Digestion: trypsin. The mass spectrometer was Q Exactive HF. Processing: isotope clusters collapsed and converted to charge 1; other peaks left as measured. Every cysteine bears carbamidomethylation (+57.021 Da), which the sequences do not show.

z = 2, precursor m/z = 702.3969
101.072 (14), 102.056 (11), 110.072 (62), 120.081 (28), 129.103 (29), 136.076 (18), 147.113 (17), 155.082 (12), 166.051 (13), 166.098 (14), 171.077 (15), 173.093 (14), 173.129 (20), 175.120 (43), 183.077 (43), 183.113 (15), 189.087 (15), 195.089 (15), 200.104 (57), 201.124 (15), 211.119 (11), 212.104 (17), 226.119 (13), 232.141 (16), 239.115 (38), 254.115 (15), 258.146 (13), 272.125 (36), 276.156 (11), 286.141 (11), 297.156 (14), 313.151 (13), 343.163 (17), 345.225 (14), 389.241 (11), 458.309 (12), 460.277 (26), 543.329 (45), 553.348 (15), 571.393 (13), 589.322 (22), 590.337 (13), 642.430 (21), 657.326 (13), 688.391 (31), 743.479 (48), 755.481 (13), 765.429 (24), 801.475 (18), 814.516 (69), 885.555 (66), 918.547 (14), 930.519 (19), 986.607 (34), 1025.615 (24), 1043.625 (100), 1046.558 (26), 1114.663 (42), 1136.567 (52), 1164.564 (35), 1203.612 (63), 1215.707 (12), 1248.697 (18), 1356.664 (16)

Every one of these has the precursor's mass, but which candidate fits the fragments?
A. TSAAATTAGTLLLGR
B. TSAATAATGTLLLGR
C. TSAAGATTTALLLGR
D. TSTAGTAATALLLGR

Option D: TSTAGTAATALLLGR. b and y ions with a match: 7 for A, 7 for B, 9 for C and 14 for D.

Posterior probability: 99%
Peak annotations:
mz,ion
1043.625,y11
814.516,y8
885.555,y9
743.479,y7
175.120,y1
1114.663,y12
272.125,b3-H2O
986.607,y10
1025.615,y11-H2O
642.430,y6
343.163,b4-H2O
232.141,y2
189.087,b2
171.077,b2-H2O
345.225,y3
571.393,y5
458.309,y4
1215.707,y13